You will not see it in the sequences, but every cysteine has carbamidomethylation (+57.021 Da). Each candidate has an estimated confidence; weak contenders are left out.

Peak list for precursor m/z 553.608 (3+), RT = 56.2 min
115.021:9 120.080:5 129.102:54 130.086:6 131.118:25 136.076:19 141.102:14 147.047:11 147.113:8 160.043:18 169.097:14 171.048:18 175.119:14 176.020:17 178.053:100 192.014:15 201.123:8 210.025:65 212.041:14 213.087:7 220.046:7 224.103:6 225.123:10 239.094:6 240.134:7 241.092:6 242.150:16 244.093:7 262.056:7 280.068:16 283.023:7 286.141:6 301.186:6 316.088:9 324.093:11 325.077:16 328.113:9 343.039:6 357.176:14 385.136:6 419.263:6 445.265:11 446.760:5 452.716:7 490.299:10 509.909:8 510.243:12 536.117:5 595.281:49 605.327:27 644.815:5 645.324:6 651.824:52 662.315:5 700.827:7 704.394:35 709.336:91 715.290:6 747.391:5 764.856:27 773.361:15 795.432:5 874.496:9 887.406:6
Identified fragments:
175.119 y_1
225.123 b_2-NH3
242.150 b_2
286.141 internal DIG
357.176 b_3
445.265 y_3
452.716 y_7^2+
595.281 y_10^2+
651.824 y_11^2+
700.827 y_12-NH3^2+
709.336 y_12^2+
764.856 y_13-NH3^2+
773.361 y_13^2+
Proposed sequence: LQDIGVENTEDNRR
Probability: 0.99
Chemical formula: C66H111N23O27
Calculated monoisotopic mass: 1657.8020 Da
Bond coverage: 7 of 13
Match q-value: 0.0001
Observed mass: 1657.802 Da
Apparently also in the isolation window: APAAKPATSAGPDDSGIVDASGKK (4+), giving y_1 147.113, b_2 169.097, b_3 240.134, y_4 419.263, y_5 490.299, y_6 605.327, y_7 704.394, b_9 795.432, y_9 874.496

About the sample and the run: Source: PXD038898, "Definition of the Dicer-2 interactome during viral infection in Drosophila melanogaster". Source organism: Drosophila melanogaster. Sample details: material: whole adult flies; extract: anti-GFP immunoprecipitate. The peptides come from proteins digested with trypsin. Acquisition was done on Q Exactive.